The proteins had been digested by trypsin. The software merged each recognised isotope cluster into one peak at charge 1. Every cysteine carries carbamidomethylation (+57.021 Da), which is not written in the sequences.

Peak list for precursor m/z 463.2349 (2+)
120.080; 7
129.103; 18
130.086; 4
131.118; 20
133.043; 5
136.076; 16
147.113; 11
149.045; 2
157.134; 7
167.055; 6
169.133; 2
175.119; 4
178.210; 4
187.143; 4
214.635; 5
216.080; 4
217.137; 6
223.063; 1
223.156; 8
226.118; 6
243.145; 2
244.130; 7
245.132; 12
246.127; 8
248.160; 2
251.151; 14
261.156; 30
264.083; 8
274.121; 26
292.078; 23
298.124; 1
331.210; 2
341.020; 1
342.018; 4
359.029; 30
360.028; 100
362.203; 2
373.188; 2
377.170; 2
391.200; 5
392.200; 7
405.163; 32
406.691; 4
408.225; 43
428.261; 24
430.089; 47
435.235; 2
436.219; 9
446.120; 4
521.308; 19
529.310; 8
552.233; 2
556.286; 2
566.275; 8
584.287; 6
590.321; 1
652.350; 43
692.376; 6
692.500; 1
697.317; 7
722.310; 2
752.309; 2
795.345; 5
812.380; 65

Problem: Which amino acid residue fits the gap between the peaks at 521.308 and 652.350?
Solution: The peaks are 131.042 apart, matching methionine (M) with residue mass 131.040.

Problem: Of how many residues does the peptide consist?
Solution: Its length is 7 residues.

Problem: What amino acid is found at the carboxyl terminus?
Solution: Lysine (K)

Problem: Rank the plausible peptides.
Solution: ICMIFNK - secure, 99%

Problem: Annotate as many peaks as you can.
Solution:
- 147.113: y1
- 261.156: y2
- 408.225: y3
- 521.308: y4
- 652.350: y5
- 812.380: y6
- 406.691: y6++
- 274.121: b2
- 405.163: b3
- 129.103: y1-H2O
- 130.086: y1-NH3
- 243.145: y2-H2O
- 244.130: y2-NH3
- 391.200: y3-NH3
- 246.127: a2
- 377.170: a3
- 217.137: internal MI-CO
- 245.132: internal MI
- 264.083: internal CM-CO
- 292.078: internal CM
- 392.200: internal MIF
- 552.233: internal CMIF
- 120.080: F immonium
- 133.043: C(cam) immonium

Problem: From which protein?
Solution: U1 small nuclear ribonucleoprotein 70 kDa (LOC118280838, A0A9R0DJN8, Spodoptera frugiperda), residues 131 to 137; it is shared, with other genes numbering 2.

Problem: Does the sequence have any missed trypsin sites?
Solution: No, none.

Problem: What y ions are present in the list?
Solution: y1, y2, y3, y4, y5 and y6.

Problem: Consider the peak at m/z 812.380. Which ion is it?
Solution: m/z 812.380 is identified as y6, representing the last 6 residues (CMIFNK), charge 1+.